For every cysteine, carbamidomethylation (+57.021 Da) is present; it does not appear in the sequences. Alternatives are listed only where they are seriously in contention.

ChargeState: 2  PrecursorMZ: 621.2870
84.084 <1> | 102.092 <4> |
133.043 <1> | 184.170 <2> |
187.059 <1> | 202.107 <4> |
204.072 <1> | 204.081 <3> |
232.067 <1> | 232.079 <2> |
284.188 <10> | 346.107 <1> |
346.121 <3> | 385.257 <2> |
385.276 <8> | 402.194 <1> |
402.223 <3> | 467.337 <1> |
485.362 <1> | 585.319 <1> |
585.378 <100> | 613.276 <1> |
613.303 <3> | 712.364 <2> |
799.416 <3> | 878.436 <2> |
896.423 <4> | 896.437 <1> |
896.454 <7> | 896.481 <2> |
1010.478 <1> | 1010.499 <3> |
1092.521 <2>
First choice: CANPSVSYSTR
Assignment confidence: 0.99
Molecular formula: C50H80N16O19S | Precursor mass error: +7.1 ppm | Explained intensity: 16% | Cleavages seen: 5 of 10 | Source protein: Zona pellucida sperm-binding protein 3 receptor isoform X1 (c4bpa.L, A0A1L8HEV0) | Protein positions: 212-222 | Observed mass: 1240.559 Da
Fragment annotation: 133.043 is a1, 204.081 is a2, 232.079 is b2, 346.121 is b3, 613.303 is y5, 712.364 is y6, 799.416 is y7, 878.436 is y8-H2O, 896.454 is y8, 1010.499 is y9

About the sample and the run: The analysed material came from Xenopus laevis. Cleaved with trypsin.